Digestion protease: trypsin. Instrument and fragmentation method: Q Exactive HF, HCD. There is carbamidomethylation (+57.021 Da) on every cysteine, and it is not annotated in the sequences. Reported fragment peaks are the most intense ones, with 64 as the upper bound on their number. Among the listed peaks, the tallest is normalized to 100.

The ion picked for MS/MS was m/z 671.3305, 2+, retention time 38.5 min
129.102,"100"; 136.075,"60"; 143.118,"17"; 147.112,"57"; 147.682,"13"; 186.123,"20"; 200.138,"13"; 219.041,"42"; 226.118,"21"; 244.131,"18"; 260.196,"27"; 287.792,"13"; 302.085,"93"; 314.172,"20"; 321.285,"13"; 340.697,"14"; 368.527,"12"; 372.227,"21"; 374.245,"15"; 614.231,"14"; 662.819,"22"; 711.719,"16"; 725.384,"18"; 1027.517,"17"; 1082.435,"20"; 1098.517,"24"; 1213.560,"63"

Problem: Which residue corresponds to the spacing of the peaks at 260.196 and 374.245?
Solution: The gap equals 114.049 and corresponds to asparagine (N), which has a residue mass of 114.043.

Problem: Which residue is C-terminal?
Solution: Lysine, written K.

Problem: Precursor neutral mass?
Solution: Subtract 1.00728 from the m/z and multiply the result by 2: 1340.646 Da.

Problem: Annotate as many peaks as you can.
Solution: y_1-H2O at 129.102, imm Y at 136.075, y_1 at 147.112, b_2-H2O at 226.118, b_2 at 244.131, y_2 at 260.196, y_3 at 374.245, precursor-NH3^2+ at 662.819, y_6 at 725.384, y_10 at 1098.517, y_11 at 1213.560

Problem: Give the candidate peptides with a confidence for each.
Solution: KDAGNMSTYNLK - 90%